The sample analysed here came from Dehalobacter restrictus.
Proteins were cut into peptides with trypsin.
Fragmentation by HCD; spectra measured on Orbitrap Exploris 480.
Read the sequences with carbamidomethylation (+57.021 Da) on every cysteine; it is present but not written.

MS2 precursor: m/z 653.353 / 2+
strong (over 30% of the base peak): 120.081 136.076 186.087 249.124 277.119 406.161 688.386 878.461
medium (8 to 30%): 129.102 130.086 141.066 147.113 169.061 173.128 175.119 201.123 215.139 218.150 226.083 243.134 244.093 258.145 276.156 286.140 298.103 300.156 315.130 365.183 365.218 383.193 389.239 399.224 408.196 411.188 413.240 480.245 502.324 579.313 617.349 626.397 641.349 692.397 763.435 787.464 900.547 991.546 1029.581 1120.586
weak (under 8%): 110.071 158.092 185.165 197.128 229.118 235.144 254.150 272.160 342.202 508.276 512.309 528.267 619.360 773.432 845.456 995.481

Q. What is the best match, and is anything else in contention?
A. FEELVADLIEK (very strong, 99%)

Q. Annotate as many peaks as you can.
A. 120.08 [immonium F], 249.12 [a2+], 277.12 [b2+], 688.39 [y6+], 406.16 [b3+], 300.16 [internal ADL], 1029.58 [y9+], 147.11 [y1+], 129.10 [y1-H2O+], 900.55 [y8+], 399.22 [internal LVAD], 502.32 [y4+], 617.35 [y5+], 389.24 [y3+], 276.16 [y2+], 413.24 [internal ELVA], 130.09 [y1-NH3+], 258.15 [y2-H2O+], 286.14 [internal VAD], 342.20 [internal ELV]
Probable second peptide in the scan: ANELDALVDFAK [z=2] - 186.09 [b2+], 218.15 [y2+], 315.13 [b3+], 365.22 [y3+], 480.25 [y4+], 579.31 [y5+], 692.40 [y6+], 763.44 [y7+], 878.46 [y8+], 991.55 [y9+], 1120.59 [y10+]